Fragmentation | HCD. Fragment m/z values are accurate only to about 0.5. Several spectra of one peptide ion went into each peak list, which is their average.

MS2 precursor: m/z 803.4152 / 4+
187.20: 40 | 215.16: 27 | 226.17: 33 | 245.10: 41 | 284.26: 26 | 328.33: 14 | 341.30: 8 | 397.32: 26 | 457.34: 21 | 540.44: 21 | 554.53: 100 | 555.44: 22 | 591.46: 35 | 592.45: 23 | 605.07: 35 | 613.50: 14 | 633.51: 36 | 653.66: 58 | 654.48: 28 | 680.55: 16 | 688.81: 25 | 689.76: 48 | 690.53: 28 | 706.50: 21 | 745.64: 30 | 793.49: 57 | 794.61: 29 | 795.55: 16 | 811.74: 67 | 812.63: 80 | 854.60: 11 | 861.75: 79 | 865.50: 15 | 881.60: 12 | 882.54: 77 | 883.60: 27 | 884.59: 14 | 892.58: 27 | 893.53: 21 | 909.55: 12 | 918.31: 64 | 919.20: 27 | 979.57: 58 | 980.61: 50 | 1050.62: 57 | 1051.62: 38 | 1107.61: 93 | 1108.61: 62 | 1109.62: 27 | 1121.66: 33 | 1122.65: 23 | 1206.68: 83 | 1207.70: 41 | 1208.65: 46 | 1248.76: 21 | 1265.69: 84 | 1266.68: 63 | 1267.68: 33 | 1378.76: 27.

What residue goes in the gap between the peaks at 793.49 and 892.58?
The spacing comes out at 99.09. That corresponds to valine (V), residue mass 99.07.

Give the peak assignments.
187.20  a(2)
215.16  b(2)
284.26  b(3)-18
341.30  b(4)-18
397.32  y(3)
554.53  b(12)^2
591.46  y(5)
605.07  y(12)^2
633.51  y(13)^2
653.66  b(14)^2
688.81  b(15)^2
706.50  y(6)
745.64  b(16)^2
793.49  y(7)
794.61  y(7) M+1
811.74  y(16)^2
854.60  a(9)
861.75  y(17)^2
865.50  b(9)-17
882.54  b(9)
883.60  b(9) M+1
892.58  y(8)
918.31  y(18)^2
979.57  y(9) or b(10)
1050.62  y(10)
1051.62  y(10) M+1
1107.61  b(12)
1108.61  b(12) M+1
1121.66  y(11)
1122.65  y(11) M+1
1206.68  b(13)
1207.70  b(13) M+1
1208.65  y(12)
1265.69  y(13)
1266.68  y(13) M+1
1378.76  y(14)

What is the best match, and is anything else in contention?
LTSGSDHIAPGAVVALVDEIGSAASVSDGHHLK, probability 0.99